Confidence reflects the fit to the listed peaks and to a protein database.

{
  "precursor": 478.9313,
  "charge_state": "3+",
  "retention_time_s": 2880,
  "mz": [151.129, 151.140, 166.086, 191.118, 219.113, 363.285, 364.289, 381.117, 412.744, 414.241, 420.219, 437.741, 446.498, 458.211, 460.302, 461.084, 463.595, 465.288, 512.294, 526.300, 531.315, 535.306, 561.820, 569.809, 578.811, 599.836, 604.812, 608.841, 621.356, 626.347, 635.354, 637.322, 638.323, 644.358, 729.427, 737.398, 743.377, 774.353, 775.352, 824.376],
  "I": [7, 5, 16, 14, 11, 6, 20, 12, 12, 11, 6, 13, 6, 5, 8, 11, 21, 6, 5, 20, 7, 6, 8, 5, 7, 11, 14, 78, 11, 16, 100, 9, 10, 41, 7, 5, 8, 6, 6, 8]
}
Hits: {"FAFKDKYKQIF": "uncertain, 60%", "FAFKDKYKQLF": "outside chance, 35%"}
Measured neutral mass: 1433.772 Da
Peak labels, assuming the first: 635.354 b10++; 608.841 y9++; 644.358 y10++; 526.300 y8-H2O++; 166.086 y1; 626.347 b10-H2O++; 191.118 a2; 599.836 y9-H2O++; 219.113 b2; 578.811 b9++; 535.306 y8++; 569.809 b9-H2O++; 737.398 b6

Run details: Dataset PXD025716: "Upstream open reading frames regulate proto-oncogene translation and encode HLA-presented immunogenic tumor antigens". Sampled organism(s): Homo sapiens. Sample details: material: CD34-enriched hematopoietic progenitor cells from mobilized blood; clinical group: benign (no hematological malignancy); extract: HLA class I peptides (W6/32 immunoaffinity); method: nano-LC-MS/MS, Orbitrap Fusion Lumos, CID, positive. Take into account that no protease digestion was applied to these peptides. The spectra were recorded with CID fragmentation.